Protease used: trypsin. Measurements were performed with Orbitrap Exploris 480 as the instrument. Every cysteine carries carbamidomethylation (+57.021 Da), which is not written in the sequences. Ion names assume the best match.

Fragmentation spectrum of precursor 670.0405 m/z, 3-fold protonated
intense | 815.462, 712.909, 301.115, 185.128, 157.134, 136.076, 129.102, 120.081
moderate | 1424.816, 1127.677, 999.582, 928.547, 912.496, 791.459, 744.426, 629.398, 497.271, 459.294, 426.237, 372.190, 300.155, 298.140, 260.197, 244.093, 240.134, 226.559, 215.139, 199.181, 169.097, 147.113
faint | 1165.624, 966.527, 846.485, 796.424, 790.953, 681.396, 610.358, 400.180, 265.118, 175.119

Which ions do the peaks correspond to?
129.102 → y1-H2O
147.113 → y1
157.134 → a2
169.097 → PA internal
185.128 → b2
244.093 → DQ internal
260.197 → y2
298.140 → PAE internal
300.155 → b3
301.115 → DQG internal
400.180 → DQGV internal
426.237 → PAEK internal
459.294 → y4
497.271 → PAEKA internal
610.358 → PAEKAL internal
629.398 → y6
712.909 → y14^2+
744.426 → y7
790.953 → y16^2+
791.459 → y16^2+ iso1
815.462 → y8
912.496 → y18^2+
928.547 → y9
999.582 → y10
1127.677 → y11
1424.816 → y14

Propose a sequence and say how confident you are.
ALDQGVPAEKALADAVAQIK
Match confidence: 99%